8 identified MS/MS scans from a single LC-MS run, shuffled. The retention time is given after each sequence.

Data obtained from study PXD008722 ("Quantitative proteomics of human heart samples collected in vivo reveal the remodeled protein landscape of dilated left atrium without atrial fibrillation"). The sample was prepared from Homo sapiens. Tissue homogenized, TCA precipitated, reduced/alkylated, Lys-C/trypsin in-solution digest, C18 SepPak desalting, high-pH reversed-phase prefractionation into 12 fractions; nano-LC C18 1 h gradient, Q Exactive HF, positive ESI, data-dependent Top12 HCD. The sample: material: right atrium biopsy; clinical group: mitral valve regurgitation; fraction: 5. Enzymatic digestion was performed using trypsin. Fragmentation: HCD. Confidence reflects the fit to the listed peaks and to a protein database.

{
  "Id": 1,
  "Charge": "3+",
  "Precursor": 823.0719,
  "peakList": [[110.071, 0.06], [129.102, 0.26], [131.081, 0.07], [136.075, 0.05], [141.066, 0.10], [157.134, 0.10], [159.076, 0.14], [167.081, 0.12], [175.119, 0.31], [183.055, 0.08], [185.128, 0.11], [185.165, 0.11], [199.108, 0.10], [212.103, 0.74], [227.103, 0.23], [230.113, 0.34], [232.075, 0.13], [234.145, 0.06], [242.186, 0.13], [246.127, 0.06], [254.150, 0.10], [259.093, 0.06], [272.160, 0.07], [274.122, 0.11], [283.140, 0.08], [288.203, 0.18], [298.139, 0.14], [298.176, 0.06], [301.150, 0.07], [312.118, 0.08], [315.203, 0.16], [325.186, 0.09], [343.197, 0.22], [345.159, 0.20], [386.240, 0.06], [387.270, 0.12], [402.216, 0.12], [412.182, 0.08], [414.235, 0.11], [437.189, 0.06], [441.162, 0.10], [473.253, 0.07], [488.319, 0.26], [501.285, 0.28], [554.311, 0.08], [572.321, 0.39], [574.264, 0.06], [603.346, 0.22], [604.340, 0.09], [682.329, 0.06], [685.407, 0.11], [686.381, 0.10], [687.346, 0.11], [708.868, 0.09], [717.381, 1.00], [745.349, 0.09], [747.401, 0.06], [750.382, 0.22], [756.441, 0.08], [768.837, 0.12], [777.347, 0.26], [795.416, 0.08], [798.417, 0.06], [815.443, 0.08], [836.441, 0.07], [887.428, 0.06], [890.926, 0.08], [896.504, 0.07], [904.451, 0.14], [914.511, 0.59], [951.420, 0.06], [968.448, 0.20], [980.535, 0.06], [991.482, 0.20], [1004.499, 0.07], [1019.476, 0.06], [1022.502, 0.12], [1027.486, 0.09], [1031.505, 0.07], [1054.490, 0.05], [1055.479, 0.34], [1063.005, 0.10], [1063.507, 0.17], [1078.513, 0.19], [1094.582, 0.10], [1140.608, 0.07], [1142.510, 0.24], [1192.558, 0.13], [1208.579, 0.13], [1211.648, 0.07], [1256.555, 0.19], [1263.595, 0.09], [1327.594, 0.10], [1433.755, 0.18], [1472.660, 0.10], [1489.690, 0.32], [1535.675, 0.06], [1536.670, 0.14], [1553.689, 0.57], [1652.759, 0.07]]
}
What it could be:
  ASALAC[Carbamidomethyl]LKVPEANSSW[Dioxidation]M[Oxidation]DTVIR - 0.90
Fragment ions: a2 at 131.08; b2-H2O at 141.07; internal AL-CO at 157.13; b2 at 159.08; y1 at 175.12; internal AL at 185.13; internal PE-CO at 199.11; b3-H2O at 212.10; internal PE at 227.10; b3 at 230.11; internal AC[Carbamidomethyl] at 232.08; internal LK at 242.19; internal C[Carbamidomethyl]L-CO at 246.13; internal SAL-H2O at 254.15; internal SAL at 272.16; internal C[Carbamidomethyl]L at 274.12; y2 at 288.20; internal PEA at 298.14; a4 at 315.20; b4-H2O at 325.19; b4 at 343.20; internal LAC[Carbamidomethyl] at 345.16; a5 at 386.24; y3 at 387.27; internal C[Carbamidomethyl]LK at 402.22; internal PEAN at 412.18; b5 at 414.24; internal AC[Carbamidomethyl]LK at 473.25; y4 at 488.32; internal C[Carbamidomethyl]LKV at 501.29; b6 at 574.26; y5 at 603.35; y6-CH4SO at 686.38; b7 at 687.35; y13-CH4SO 2+ at 745.35; y6 at 750.38; y13-NH3 2+ at 768.84; y13 2+ at 777.35; b8-NH3 at 798.42; b8 at 815.44; y15 2+ at 890.93; b9-H2O at 896.50; y7-CH4SO at 904.45; b9 at 914.51; y7-NH3 at 951.42; y7 at 968.45; y8-CH4SO at 991.48; y17 2+ at 1027.49; y18-NH3 2+ at 1054.49; y8 at 1055.48; y18 2+ at 1063.01; y18 2+ isotope at 1063.51; y9-CH4SO at 1078.51; b11 at 1140.61; y9 at 1142.51; y10-CH4SO at 1192.56; b12 at 1211.65; y10 at 1256.56; y11-CH4SO at 1263.60; y11 at 1327.59; y13-CH4SO at 1489.69; y13-H2O at 1535.68; y13-NH3 at 1536.67; y13 at 1553.69; y14 at 1652.76
RT (min): 47.4

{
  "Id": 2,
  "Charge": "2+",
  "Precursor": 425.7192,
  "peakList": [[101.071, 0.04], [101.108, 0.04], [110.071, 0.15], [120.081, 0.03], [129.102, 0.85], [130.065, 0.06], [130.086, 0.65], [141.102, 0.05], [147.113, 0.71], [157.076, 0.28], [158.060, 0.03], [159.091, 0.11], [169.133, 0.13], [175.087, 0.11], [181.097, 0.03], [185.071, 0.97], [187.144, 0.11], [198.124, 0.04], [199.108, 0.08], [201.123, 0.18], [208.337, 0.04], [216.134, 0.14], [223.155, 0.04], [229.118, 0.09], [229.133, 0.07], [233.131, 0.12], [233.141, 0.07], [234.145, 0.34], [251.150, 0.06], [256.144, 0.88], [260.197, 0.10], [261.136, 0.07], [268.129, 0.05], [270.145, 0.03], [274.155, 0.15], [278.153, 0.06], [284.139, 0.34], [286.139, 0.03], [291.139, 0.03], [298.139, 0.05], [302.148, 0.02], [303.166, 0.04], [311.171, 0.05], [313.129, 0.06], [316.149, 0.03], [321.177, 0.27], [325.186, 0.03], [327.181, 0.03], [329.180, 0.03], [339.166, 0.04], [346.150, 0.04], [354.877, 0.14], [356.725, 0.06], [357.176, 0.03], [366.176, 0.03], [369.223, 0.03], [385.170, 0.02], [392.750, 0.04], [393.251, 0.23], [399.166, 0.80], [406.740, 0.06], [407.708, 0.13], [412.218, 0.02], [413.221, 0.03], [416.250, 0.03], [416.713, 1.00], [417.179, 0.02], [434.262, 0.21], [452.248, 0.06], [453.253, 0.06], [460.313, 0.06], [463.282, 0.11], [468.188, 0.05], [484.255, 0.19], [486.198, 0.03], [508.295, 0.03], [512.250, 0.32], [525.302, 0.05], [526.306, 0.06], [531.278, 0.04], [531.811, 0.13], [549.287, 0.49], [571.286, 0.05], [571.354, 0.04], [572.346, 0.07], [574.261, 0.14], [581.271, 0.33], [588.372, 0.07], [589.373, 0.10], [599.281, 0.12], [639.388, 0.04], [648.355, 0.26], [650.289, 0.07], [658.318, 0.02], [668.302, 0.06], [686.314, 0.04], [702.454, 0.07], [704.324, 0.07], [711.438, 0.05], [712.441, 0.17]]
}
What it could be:
  W[Oxidation]VDLSSK - 0.90
Fragment ions: Imm-K at 101.11; y1-H2O at 129.10; y1-NH3 at 130.09; y1 at 147.11; Imm-W at 159.09; a1 at 175.09; internal LS at 201.12; y2-H2O at 216.13; internal DL at 229.12; y2 at 234.15; a2 at 274.16; b2-H2O at 284.14; internal DLS-H2O at 298.14; b2 at 302.15; y3-H2O at 303.17; internal DLS at 316.15; y3 at 321.18; b3-H2O at 399.17; y4-H2O at 416.25; parent-H2O 2+ at 416.71; b3 at 417.18; y4 at 434.26; b4-H2O at 512.25; y5-H2O at 531.28; y5 at 549.29; b5-H2O at 599.28; y6 at 648.36; b6-H2O at 686.31; b6 at 704.32
RT (min): 24.2

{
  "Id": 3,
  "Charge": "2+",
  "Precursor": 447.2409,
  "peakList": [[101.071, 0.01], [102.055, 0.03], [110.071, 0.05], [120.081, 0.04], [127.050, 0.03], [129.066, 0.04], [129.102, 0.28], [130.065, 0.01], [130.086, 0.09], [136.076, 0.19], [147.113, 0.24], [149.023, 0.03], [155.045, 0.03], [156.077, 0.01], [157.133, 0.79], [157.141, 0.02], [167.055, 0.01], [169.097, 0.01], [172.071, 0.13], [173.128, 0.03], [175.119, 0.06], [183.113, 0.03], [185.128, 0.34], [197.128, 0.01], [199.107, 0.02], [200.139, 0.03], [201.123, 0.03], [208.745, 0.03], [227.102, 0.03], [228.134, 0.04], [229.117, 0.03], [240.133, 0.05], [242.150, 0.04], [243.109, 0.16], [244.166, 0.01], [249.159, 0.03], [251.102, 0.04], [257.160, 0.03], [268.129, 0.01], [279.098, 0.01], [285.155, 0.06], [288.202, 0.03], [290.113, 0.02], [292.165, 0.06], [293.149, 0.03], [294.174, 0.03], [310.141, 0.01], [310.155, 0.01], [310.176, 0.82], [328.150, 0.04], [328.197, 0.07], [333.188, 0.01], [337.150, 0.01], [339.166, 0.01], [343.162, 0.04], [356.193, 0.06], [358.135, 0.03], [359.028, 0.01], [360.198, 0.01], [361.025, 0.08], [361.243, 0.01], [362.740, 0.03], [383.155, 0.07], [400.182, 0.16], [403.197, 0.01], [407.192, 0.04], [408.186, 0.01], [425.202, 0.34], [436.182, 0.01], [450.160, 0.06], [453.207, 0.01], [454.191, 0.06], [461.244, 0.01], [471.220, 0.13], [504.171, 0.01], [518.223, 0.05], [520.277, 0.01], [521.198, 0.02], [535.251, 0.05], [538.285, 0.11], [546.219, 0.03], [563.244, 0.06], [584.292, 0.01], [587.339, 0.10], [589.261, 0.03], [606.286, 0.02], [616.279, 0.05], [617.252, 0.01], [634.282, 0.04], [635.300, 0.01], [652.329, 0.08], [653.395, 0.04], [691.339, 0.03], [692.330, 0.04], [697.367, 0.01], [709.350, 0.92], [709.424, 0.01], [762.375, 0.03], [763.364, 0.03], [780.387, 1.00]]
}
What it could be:
  LAGNIDYK - 0.99
Fragment ions: internal AG-CO at 101.07; internal AG at 129.07; y1-H2O at 129.10; y1-NH3 at 130.09; Imm-Y at 136.08; y1 at 147.11; a2 at 157.13; internal GN at 172.07; b2 at 185.13; internal NI-CO at 200.14; internal ID-CO at 201.12; internal NI at 228.13; internal ID at 229.12; b3 at 242.15; internal AGN at 243.11; internal DY-CO at 251.10; internal DY at 279.10; internal GNI at 285.16; y2-H2O at 292.17; y2-NH3 at 293.15; y2 at 310.18; a4 at 328.20; b4-NH3 at 339.17; internal NID at 343.16; b4 at 356.19; internal GNID at 400.18; y3-H2O at 407.19; y3 at 425.20; y4-H2O at 520.28; y4 at 538.29; y5-NH3 at 635.30; y5 at 652.33; y6-H2O at 691.34; y6-NH3 at 692.33; y6 at 709.35; y7-H2O at 762.38; y7-NH3 at 763.36; y7 at 780.39
RT (min): 20.1

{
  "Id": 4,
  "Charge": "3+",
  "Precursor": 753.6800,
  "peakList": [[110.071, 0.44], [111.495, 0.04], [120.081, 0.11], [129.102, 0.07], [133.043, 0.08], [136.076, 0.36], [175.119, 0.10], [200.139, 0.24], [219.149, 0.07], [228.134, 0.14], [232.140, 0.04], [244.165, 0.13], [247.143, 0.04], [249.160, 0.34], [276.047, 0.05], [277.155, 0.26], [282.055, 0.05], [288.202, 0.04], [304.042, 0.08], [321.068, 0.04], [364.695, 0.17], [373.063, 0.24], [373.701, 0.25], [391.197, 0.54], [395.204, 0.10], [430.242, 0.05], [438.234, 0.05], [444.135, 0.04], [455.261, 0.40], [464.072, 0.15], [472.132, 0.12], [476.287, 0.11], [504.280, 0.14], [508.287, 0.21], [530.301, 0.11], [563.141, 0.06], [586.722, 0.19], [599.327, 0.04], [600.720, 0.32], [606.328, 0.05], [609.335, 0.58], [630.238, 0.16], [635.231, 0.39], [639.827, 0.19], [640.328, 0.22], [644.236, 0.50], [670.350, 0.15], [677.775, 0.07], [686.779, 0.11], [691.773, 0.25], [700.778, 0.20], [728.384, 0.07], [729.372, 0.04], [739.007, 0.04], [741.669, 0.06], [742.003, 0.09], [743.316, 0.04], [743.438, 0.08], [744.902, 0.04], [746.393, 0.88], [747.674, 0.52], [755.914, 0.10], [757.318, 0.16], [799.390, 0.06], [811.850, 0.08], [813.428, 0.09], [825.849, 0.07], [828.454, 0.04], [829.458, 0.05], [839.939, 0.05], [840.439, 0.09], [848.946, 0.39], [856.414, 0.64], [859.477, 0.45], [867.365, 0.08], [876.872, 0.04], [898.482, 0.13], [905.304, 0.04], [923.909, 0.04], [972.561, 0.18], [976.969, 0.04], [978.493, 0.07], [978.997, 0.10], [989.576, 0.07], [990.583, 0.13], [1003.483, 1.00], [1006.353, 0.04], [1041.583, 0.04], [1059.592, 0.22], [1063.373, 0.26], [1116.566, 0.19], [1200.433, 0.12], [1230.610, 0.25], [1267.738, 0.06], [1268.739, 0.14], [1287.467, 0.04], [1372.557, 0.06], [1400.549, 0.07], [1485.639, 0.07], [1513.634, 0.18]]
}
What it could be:
  C[Pyro-carbamidomethyl]C[Carbamidomethyl]C[Carbamidomethyl]VADRTGHSLLHTLYGR - 0.90
Fragment ions: Imm-H at 110.07; Imm-C(cam) at 133.04; Imm-Y at 136.08; y1 at 175.12; y2 at 232.14; internal LY-CO at 249.16; a2 at 276.05; internal LY at 277.16; b2 at 304.04; internal C[Carbamidomethyl]C[Carbamidomethyl] at 321.07; y6-H2O 2+ at 364.70; y6 2+ at 373.70; y3 at 395.20; y7 2+ at 430.24; b3 at 464.07; y4 at 508.29; y9 2+ at 530.30; b4 at 563.14; b10 2+ at 600.72; y5 at 609.34; b11-H2O 2+ at 635.23; b11 2+ at 644.24; b12-H2O 2+ at 691.77; b12 2+ at 700.78; y6-H2O at 728.38; y6-NH3 at 729.37; y6 at 746.39; parent-H2O 3+ at 747.67; y13 2+ at 755.91; b13 2+ at 757.32; y14 2+ at 813.43; b14 2+ at 825.85; y15-H2O 2+ at 839.94; y15-NH3 2+ at 840.44; y15 2+ at 848.95; y7 at 859.48; b15-H2O 2+ at 867.37; y16 2+ at 898.48; b7 at 905.30; b16-H2O 2+ at 923.91; y8 at 972.56; y17 2+ at 978.49; y17 2+ isotope at 979.00; b8 at 1006.35; y9-H2O at 1041.58; y9 at 1059.59; b9 at 1063.37; b10 at 1200.43; b11 at 1287.47; a12 at 1372.56; b12 at 1400.55; a13 at 1485.64; b13 at 1513.63
RT (min): 43.5

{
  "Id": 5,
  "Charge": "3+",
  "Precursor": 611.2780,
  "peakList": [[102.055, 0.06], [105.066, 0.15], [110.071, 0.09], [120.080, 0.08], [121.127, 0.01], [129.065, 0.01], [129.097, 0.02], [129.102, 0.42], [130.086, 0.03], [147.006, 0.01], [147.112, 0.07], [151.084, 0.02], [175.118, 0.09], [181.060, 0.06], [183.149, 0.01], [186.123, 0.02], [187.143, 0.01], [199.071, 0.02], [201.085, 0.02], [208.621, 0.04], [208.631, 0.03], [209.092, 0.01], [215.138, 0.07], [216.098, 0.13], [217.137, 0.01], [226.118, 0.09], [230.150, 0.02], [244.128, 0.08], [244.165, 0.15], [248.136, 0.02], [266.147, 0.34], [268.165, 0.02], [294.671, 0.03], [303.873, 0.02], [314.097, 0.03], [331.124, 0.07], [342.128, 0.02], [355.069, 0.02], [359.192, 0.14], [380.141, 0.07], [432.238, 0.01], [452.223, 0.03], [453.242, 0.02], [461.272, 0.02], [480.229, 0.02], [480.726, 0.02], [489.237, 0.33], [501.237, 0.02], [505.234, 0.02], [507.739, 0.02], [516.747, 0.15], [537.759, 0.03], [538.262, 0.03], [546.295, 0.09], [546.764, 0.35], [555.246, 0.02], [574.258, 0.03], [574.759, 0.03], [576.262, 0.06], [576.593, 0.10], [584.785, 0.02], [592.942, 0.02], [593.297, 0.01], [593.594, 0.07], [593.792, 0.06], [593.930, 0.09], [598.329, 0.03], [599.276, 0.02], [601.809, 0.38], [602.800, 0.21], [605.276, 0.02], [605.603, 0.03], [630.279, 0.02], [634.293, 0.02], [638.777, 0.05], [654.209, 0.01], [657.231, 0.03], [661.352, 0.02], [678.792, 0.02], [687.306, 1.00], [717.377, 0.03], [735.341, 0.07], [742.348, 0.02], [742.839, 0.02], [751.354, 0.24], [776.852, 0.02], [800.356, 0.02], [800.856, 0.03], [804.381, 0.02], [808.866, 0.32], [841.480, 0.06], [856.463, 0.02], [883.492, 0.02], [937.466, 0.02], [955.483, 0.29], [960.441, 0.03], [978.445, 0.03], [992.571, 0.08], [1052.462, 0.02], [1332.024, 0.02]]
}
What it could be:
  SQN[Deamidated]KPEDEADEWARR - 0.99
Fragment ions: Imm-E at 102.06; y1 at 175.12; b2-NH3 at 199.07; b2 at 216.10; y4 2+ at 294.67; b3-NH3 at 314.10; b3 at 331.12; internal PED at 342.13; y5 2+ at 359.19; y7 2+ at 452.22; y12 3+ at 501.24; y8-H2O 2+ at 507.74; y8 2+ at 516.75; b5-H2O at 538.26; y9 2+ at 574.26; y9 2+ isotope at 574.76; parent-H2O 3+ at 605.28; parent-NH3 3+ at 605.60; y10 2+ at 638.78; internal PEDEAD at 657.23; y11-NH3 2+ at 678.79; y11 2+ at 687.31; y5 at 717.38; y12-H2O 2+ at 742.35; y12-NH3 2+ at 742.84; y12 2+ at 751.35; y13 2+ at 808.87
RT (min): 21.7

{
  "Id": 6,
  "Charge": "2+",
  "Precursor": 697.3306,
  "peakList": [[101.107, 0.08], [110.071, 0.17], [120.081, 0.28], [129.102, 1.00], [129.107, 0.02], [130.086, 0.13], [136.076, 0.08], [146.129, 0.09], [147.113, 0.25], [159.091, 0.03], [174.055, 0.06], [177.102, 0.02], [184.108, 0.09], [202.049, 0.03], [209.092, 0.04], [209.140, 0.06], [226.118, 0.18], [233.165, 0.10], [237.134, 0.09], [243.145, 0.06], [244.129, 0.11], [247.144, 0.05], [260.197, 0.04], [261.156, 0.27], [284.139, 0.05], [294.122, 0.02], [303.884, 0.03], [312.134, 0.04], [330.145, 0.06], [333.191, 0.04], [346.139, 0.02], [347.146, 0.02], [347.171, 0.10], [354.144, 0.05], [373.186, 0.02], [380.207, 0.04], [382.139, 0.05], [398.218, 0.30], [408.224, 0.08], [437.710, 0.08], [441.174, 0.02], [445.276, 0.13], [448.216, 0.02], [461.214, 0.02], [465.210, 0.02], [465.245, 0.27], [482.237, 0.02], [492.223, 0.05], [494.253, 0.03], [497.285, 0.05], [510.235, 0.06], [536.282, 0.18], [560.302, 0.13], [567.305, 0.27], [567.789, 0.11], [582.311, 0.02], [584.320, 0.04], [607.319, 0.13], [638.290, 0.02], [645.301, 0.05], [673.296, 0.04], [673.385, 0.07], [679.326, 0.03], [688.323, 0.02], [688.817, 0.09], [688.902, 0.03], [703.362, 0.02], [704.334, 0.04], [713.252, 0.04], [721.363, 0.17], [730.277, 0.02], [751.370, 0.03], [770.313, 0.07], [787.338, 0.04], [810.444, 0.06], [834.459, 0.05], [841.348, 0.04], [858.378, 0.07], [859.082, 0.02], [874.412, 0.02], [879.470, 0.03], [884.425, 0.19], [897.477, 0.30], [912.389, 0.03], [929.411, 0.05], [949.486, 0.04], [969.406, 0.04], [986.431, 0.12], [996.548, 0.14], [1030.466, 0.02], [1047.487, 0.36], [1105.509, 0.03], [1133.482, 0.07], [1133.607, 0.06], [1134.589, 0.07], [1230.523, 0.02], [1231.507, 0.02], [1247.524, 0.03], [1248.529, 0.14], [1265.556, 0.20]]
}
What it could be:
  KW[Dioxidation]YYNAAGFNK - 0.90
Fragment ions: a1 at 101.11; Imm-F at 120.08; y1-H2O at 129.10; y1-NH3 at 130.09; Imm-Y at 136.08; y1 at 147.11; Imm-W at 159.09; y2-H2O at 243.15; y2-NH3 at 244.13; y2 at 261.16; b2-NH3 at 330.15; b2 at 347.17; internal W[Dioxidation]Y-CO at 354.14; internal W[Dioxidation]Y at 382.14; y3 at 408.22; internal YYN at 441.17; y4-NH3 at 448.22; b7 2+ at 465.21; y4 at 465.25; a3 at 482.24; b3-H2O at 492.22; b3 at 510.24; y5 at 536.28; y6 at 607.32; a4 at 645.30; b4 at 673.30; parent-H2O 2+ at 688.32; parent-NH3 2+ at 688.82; y7-NH3 at 704.33; y7 at 721.36; b5-NH3 at 770.31; b5 at 787.34; b6-NH3 at 841.35; b6 at 858.38; y8 at 884.43; b7-NH3 at 912.39; b7 at 929.41; b8-NH3 at 969.41; b8 at 986.43; y9-NH3 at 1030.47; y9 at 1047.49; b10-NH3 at 1230.52; y10-NH3 at 1248.53; y10 at 1265.56
RT (min): 27.4

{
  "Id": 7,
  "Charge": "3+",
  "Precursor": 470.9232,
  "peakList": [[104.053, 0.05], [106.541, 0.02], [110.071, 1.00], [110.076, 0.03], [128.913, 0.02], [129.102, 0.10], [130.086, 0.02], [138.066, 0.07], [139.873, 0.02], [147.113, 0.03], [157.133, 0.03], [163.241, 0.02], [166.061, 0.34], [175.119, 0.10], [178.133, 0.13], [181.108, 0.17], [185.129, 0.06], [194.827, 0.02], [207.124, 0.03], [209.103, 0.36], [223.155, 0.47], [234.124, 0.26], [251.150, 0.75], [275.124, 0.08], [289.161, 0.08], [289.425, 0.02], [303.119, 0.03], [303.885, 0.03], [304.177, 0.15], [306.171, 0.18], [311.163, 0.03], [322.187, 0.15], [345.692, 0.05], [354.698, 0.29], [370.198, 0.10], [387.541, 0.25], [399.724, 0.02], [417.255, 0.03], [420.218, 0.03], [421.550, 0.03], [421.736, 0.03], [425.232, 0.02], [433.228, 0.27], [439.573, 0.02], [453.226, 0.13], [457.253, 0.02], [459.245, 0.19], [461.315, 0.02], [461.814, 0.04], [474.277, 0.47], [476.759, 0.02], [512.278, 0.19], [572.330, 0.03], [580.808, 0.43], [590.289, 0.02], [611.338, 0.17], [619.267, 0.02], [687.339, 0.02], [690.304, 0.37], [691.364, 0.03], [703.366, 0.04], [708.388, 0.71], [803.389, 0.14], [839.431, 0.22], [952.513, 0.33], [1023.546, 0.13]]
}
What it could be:
  LHHALMPHGKGGR - 0.99
Fragment ions: Imm-M at 104.05; Imm-H at 110.07; internal AL-CO at 157.13; y1 at 175.12; internal HA-CO at 181.11; internal AL at 185.13; internal HA at 209.10; a2 at 223.16; b2 at 251.15; internal HH at 275.12; y3 at 289.16; y6 2+ at 306.17; internal HAL at 322.19; y7 2+ at 354.70; b3-H2O at 370.20; y11 3+ at 387.54; y4 at 417.26; y8 2+ at 420.22; y12 3+ at 433.23; internal HALM at 453.23; y5-NH3 at 457.25; b4 at 459.25; y5 at 474.28; y9 2+ at 476.76; y10 2+ at 512.28; b5 at 572.33; y11 2+ at 580.81; y6 at 611.34; y7-NH3 at 691.36; b6 at 703.37; y7 at 708.39; y8 at 839.43; y9 at 952.51; y10 at 1023.55
RT (min): 6.5

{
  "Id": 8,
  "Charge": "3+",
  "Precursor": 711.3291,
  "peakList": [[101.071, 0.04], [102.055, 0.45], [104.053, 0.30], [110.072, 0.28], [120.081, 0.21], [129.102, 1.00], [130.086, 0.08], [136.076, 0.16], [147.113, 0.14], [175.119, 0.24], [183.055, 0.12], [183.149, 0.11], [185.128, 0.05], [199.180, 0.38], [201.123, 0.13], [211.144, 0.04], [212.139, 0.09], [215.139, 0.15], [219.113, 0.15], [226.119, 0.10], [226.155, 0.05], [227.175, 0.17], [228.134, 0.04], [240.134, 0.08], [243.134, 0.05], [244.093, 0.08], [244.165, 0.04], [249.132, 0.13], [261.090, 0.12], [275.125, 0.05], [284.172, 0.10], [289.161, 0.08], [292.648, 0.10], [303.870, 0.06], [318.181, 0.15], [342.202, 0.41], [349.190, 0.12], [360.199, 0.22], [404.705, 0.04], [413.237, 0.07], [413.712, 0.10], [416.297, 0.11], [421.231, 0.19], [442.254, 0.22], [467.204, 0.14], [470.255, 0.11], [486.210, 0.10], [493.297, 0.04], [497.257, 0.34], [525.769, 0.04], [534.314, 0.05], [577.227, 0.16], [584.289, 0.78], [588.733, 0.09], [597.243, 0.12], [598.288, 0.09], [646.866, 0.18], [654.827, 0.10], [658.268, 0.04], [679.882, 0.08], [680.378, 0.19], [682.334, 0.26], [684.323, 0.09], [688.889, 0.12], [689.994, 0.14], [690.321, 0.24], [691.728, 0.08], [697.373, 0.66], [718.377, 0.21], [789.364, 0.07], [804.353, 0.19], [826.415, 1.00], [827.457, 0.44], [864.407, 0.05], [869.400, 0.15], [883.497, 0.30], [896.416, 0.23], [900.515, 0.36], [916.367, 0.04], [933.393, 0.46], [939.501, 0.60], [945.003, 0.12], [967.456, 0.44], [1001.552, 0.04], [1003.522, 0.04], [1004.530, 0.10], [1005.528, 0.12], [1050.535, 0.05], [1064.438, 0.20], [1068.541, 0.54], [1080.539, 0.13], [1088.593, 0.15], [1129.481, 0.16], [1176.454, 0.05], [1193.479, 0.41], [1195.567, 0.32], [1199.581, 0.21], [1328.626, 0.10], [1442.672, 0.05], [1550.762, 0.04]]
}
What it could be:
  KM[Oxidation]EGDLNEMEIQ[Deamidated]LSHANR - 0.99
Fragment ions: Imm-E at 102.06; Imm-M at 104.05; Imm-H at 110.07; y1 at 175.12; internal LS at 201.12; b2-CH4SO at 212.14; internal EI-CO at 215.14; internal LN at 228.13; internal EI at 243.13; internal NE at 244.09; y4 2+ at 249.13; internal EM at 261.09; y2 at 289.16; y5 2+ at 292.65; y6 2+ at 349.19; y3 at 360.20; y7-H2O 2+ at 404.71; y7 2+ at 413.71; b8 2+ at 467.20; y8 2+ at 470.26; y4 at 497.26; y9-H2O 2+ at 525.77; b5 at 577.23; y5 at 584.29; b10-NH3 2+ at 588.73; b10 2+ at 597.24; parent-CH4SO 3+ at 689.99; y6 at 697.37; b7 at 804.35; y7 at 826.42; y15 2+ at 864.41; b8-CH4SO at 869.40; b8-NH3 at 916.37; b8 at 933.39; y8 at 939.50; y9-H2O at 1050.54; b9 at 1064.44; y9 at 1068.54; b10-CH4SO at 1129.48; b10-NH3 at 1176.45; b10 at 1193.48; y10 at 1199.58; y11 at 1328.63; y12 at 1442.67
RT (min): 35.4